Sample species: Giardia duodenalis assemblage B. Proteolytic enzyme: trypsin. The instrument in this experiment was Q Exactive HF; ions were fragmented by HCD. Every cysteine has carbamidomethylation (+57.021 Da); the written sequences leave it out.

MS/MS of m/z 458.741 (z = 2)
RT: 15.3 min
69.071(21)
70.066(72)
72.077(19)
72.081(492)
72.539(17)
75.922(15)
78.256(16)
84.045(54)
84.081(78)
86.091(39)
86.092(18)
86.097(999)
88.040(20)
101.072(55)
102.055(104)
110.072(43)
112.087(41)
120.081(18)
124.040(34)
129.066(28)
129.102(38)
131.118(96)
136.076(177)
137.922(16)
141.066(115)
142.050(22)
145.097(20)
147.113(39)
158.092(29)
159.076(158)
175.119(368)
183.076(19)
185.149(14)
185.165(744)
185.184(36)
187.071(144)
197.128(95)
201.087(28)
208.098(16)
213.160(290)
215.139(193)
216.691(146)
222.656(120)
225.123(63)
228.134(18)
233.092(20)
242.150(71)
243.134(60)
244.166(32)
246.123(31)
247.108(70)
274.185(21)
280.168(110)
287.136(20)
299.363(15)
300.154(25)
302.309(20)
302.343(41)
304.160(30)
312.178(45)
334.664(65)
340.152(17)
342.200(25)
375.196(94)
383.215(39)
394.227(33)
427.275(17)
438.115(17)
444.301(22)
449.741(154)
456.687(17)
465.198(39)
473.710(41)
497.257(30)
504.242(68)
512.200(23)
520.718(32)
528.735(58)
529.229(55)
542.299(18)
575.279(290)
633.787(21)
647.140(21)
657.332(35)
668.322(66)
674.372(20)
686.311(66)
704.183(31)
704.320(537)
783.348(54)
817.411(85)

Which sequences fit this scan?
VLEAEAER - high

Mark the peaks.
72.08 = immonium V, 84.05 = immonium E-H2O, 86.10 = immonium L/I, 102.06 = immonium E, 112.09 = immonium R-NH3, 158.09 = y1-NH3+, 175.12 = y1+, 183.08 = internal-EA-H2O, 185.17 = a2+, 201.09 = internal-EA, 213.16 = b2+, 215.14 = internal-LE-CO, 225.12 = internal-LE-H2O, 243.13 = internal-LE, 287.14 = y2-NH3+, 304.16 = y2+, 342.20 = b3+, 375.20 = y3+, 504.24 = y4+, 575.28 = y5+, 686.31 = y6-H2O+, 704.32 = y6+, 817.41 = y7+

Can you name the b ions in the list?
b2 and b3.

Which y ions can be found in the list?
y1, y2, y3, y4, y5, y6 and y7.

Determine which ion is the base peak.
m/z 86.097 is labelled immonium L/I, which refers to the immonium ion of leucine or isoleucine.